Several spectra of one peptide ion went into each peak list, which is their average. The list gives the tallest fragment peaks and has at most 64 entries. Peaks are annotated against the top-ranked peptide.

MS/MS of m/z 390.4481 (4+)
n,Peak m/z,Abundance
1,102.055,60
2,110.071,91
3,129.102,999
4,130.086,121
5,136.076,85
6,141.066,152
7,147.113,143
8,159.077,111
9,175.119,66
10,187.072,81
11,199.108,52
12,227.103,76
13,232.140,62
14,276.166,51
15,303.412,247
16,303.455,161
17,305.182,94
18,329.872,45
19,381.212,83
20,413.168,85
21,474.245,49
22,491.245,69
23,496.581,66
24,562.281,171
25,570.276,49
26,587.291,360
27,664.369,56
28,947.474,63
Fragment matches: [(147.113, "y1"), (305.182, "y3"), (491.245, "y5"), (562.281, "y6"), (381.212, "y8++"), (947.474, "y10"), (474.245, "y10++"), (587.291, "y12++"), (496.581, "y15+++"), (187.072, "b2"), (570.276, "b12++"), (129.102, "y1-H2O"), (130.086, "y1-NH3"), (159.077, "a2"), (413.168, "internal-PEAD"), (102.055, "Imm-E")]
Peptide call: ADAKPEADAKAADSAK
Probability: 99%
Runners-up: -
Modifications: none | Formula: C64H107N19O26 | Cleavages seen: 10 of 15 | Protein match: FKBP-type peptidyl-prolyl cis-trans isomerase FkpA (fkpA, P45523) | Position in protein: 254-269

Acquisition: The sample was prepared from Escherichia coli. Peptides were fragmented with HCD.